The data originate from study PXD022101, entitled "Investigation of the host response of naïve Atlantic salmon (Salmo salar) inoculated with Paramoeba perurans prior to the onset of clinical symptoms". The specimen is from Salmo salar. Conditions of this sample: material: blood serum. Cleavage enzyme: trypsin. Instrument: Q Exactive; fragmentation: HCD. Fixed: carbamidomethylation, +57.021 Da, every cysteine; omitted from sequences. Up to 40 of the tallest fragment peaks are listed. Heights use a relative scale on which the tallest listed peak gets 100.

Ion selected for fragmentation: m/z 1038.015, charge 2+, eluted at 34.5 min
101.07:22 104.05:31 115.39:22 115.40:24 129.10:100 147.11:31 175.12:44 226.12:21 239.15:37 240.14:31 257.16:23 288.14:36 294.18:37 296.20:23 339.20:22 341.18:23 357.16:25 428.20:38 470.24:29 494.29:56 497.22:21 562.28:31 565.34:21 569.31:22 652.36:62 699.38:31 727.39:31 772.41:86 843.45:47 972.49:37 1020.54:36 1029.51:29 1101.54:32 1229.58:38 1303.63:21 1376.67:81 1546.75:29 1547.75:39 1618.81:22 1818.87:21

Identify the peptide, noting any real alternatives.
KQNSAGIFQEEAPINSWR
Reliability: 99%

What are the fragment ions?
m/z 101.07: immonium Q
m/z 175.12: y1
m/z 239.15: b2-H2O
m/z 240.14: b2-NH3
m/z 257.16: b2
m/z 562.28: y4
m/z 699.38: b7
m/z 772.41: y6
m/z 843.45: y7
m/z 972.49: y8
m/z 1029.51: p-NH3(2+)
m/z 1101.54: y9
m/z 1229.58: y10
m/z 1303.63: b12
m/z 1376.67: y11
m/z 1546.75: y13
m/z 1547.75: y13+i
m/z 1818.87: y16

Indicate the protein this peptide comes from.
Complement C3 (LOC106569365, A0A1S3LZ12), residues 1095 to 1112.

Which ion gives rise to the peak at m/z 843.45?
Peak m/z 843.45 -> y7: the last 7 residues (APINSWR), charge 1+.

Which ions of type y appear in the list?
y1, y4, y6, y7, y8, y9, y10, y11, y13 and y16.

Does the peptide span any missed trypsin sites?
1, after K1.